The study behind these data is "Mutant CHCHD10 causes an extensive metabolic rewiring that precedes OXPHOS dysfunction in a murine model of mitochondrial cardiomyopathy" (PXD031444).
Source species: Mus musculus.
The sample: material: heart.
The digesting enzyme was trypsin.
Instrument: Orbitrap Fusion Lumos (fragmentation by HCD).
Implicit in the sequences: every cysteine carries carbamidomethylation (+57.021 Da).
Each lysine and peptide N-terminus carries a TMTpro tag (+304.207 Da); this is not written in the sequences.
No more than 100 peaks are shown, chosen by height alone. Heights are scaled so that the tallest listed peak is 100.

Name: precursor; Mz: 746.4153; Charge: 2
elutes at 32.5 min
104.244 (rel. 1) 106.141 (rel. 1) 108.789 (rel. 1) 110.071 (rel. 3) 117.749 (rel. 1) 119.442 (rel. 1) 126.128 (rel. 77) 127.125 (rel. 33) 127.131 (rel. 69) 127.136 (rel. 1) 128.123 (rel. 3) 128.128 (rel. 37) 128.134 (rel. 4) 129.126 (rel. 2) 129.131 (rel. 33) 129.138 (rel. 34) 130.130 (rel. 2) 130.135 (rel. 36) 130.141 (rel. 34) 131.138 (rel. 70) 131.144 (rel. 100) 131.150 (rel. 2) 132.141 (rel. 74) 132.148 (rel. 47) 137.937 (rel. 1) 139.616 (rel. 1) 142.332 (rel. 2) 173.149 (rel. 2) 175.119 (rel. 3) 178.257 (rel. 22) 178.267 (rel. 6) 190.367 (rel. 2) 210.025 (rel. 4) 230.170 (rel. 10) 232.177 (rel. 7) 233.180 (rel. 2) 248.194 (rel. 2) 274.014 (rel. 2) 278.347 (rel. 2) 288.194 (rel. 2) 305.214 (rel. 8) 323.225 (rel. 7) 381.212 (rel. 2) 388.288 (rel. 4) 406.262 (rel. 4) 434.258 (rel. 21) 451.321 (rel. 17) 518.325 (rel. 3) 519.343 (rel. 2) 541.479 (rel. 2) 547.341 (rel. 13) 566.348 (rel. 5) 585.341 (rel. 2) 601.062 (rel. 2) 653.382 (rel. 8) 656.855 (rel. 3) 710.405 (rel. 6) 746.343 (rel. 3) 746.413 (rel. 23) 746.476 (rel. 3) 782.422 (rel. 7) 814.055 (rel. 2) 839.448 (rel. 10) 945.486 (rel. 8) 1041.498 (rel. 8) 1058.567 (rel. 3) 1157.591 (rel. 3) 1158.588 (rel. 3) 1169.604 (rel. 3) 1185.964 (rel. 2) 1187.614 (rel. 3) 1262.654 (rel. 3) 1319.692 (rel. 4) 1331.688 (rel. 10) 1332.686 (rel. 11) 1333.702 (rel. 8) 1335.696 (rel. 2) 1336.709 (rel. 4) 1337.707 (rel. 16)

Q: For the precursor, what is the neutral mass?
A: Taking the proton mass 1.00728 off the m/z and then multiplying by 2 gives 1490.816 Da.

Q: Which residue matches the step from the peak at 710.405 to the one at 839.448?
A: The separation is 129.043, consistent with glutamate (E) at residue mass 129.043.

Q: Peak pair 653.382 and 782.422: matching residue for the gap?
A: A residue mass of 129.043, that of glutamate (E), matches the observed gap of 129.040.

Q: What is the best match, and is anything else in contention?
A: EIYESDK
Posterior probability: 0.99

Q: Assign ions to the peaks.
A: 126.128 [tag reporter], 127.125 [tag reporter], 127.131 [tag reporter], 127.136 [tag reporter], 128.123 [tag reporter], 128.128 [tag reporter], 128.134 [tag reporter], 129.126 [tag reporter], 129.131 [tag reporter], 129.138 [tag reporter], 130.130 [tag reporter], 130.135 [tag reporter], 130.141 [tag reporter], 131.138 [tag reporter], 131.144 [tag reporter], 131.150 [tag reporter], 132.141 [tag reporter], 132.148 [tag reporter], 305.214 [whole tag], 406.262 [a1], 434.258 [b1], 451.321 [y1], 519.343 [a2], 547.341 [b2], 566.348 [y2], 653.382 [y3], 710.405 [b3], 746.413 [parent^2], 782.422 [y4], 839.448 [b4], 945.486 [y5], 1041.498 [b6], 1058.567 [y6]

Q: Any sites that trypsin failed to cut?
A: None present.

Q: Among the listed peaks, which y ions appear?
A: y1, y2, y3, y4, y5 and y6.

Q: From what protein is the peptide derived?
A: Titin (Ttn, A2ASS6), residues 4383 to 4389.

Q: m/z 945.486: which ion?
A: Ion y5 is the peak at m/z 945.486: the last 5 residues (YESDK), charge 1+.